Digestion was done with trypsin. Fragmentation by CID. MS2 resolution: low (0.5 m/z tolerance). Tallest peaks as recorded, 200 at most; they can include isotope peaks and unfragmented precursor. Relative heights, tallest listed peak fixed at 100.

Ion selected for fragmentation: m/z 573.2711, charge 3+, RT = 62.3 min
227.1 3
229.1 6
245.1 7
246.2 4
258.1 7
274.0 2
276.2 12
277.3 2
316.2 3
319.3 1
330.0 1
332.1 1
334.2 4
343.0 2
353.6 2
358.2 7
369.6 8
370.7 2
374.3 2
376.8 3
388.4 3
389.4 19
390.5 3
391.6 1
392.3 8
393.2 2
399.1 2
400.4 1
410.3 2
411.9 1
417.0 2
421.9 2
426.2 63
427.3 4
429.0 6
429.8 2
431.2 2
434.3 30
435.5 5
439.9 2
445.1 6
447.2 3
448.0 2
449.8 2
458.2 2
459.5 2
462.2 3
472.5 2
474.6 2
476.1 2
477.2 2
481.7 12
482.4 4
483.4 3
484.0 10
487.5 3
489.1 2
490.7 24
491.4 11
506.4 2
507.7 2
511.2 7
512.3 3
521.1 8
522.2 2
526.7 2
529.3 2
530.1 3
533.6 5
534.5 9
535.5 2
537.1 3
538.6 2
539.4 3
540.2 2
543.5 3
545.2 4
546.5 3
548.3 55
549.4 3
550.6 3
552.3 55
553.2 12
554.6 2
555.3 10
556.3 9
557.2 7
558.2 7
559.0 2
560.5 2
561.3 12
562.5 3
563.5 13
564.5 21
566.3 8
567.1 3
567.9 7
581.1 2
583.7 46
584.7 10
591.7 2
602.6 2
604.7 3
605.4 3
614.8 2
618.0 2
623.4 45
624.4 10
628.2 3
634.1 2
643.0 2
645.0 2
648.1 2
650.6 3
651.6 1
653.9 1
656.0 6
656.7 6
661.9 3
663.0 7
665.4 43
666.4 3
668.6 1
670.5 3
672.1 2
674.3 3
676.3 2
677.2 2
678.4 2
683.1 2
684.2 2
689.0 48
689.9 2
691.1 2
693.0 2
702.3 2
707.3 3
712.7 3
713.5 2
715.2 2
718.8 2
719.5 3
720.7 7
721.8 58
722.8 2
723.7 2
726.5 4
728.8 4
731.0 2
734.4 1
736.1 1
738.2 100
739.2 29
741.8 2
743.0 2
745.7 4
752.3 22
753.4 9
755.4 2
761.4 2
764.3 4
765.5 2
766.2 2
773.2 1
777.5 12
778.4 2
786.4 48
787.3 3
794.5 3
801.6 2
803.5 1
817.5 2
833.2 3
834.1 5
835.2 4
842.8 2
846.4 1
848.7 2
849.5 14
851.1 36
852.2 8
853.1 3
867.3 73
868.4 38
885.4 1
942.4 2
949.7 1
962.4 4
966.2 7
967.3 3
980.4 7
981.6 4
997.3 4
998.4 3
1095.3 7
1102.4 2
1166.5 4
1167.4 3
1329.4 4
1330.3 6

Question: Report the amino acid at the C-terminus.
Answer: The residue is lysine (K).

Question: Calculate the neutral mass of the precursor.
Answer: Result 1716.791 Da; calc: (m/z − 1.00728) × 3.

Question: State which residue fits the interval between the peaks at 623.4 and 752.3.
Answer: With a residue mass of 129.0, glutamate (E) matches the gap of 128.9.

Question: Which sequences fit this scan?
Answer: QDM[Oxidation]ALYLDEAYLEK
ID confidence: confident, 99%
Also possible: nothing close

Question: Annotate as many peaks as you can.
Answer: y2 (276.2), y3 (389.4), y4 (552.3), y5 (623.4), y6 (752.3), y7 (867.3), y7^2 (434.3), y8 (980.4), y8^2 (490.7), b4 (462.2), b6^2 (369.6), b7 (851.1), b7^2 (426.2), b8^2 (484.0), b9^2 (548.3), b10 (1166.5), b10^2 (583.7), b11^2 (665.4), b12^2 (721.8), b13^2 (786.4), y7-H2O (849.5), y8-H2O^2 (481.7), b13-H2O^2 (777.5), y9-H2O^2 or y9-NH3^2 (563.5), b6 or y12^2 (738.2), y3 M+1 (390.5), y4 M+1 (553.2), y5 M+1 (624.4), y6 M+1 (753.4), b7 M+1 (852.2), y7 M+1 (868.4), b10 M+1 (1167.4)

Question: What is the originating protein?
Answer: Leucyl aminopeptidase (Aminopeptidase T) (SAMN02745229_00281, A0A1M5QEV9, Butyrivibrio fibrisolvens), residues 291 to 304.